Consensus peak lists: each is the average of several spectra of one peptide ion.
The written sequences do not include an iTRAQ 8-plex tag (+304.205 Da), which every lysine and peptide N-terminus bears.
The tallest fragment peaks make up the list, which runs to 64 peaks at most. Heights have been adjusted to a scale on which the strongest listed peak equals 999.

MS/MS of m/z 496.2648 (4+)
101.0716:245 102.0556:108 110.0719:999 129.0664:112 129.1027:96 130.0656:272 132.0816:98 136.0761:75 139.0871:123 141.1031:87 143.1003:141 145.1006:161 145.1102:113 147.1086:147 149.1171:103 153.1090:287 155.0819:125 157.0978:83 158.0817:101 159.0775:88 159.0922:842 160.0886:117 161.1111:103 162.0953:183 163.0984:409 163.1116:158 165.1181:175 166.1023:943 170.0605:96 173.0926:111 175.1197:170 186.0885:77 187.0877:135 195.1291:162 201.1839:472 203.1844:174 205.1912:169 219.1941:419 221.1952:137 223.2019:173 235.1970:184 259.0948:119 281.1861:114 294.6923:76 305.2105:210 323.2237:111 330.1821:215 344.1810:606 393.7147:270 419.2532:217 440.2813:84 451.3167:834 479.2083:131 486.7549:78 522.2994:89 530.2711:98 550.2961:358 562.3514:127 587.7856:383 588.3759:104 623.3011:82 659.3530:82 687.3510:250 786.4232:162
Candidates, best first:
  NMHVWSDATGQK - high
Formula: C72[13C]14H136N24[15N]2O25S | Monoisotopic mass: 1981.0301 Da | Bond coverage: 9 of 11 | From protein: Inner membrane lipoprotein DcrB (dcrB, P0AEE1) | Protein positions: 71-82 | Protein's organism: Escherichia coli
Marked peaks: Imm-Q 101.0716, Imm-H 110.0719, Imm-W 159.0922, intact tag 305.2105, b3 2+ 344.1810, b4 2+ 393.7147, b1 419.2532, y1 451.3167, b5 2+ 486.7549, a2 522.2994, b6 2+ 530.2711, b2 550.2961, y2-NH3 562.3514, b7 2+ 587.7856, b8 2+ 623.3011, b3 687.3510, b4 786.4232

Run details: Sample source (organism): Escherichia coli. For these spectra the fragmentation method was HCD.